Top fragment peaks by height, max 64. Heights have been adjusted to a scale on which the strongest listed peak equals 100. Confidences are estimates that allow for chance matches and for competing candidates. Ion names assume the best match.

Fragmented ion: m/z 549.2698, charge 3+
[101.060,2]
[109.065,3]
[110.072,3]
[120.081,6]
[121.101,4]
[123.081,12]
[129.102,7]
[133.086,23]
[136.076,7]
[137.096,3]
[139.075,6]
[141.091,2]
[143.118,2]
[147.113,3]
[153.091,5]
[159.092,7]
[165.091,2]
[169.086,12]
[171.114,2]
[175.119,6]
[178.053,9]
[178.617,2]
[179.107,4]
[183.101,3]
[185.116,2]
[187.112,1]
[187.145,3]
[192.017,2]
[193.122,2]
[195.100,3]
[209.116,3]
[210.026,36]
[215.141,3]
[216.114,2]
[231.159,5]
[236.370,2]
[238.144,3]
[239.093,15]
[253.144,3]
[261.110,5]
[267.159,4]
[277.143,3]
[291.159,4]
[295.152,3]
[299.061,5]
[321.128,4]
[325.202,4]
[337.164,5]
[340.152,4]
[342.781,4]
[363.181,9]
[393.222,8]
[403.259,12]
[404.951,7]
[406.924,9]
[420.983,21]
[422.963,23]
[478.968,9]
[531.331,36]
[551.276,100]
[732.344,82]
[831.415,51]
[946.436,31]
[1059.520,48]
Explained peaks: 110.072: imm. H, 120.081: imm. F, 159.092: imm. W, 175.119: y(1), 187.145: a(2), 215.141: b(2), 393.222: y(3), 732.344: y(6), 831.415: y(7), 946.436: y(8), 1059.520: y(9)
Top hit: ITGWELDVSHDFAR [99%]
Monoisotopic mass: 1644.7896 Da
Backbone bonds with an ion: 7 of 13
From protein: Uncharacterized protein (CHLRE_17g722750v5, A8J6H7)
Position in protein: 272-285
Order not shown by the fragments: I1-T2, G3-E5, S9-D11, F12-A13

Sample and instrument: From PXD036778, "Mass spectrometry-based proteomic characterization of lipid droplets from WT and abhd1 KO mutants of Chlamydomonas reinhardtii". Species: Chlamydomonas reinhardtii. Conditions of this sample: material: isolated lipid droplets; treatment: nitrogen starvation; genotype: wild type. Enzymatic digestion was performed using trypsin. Acquisition instrument: Q Exactive HF.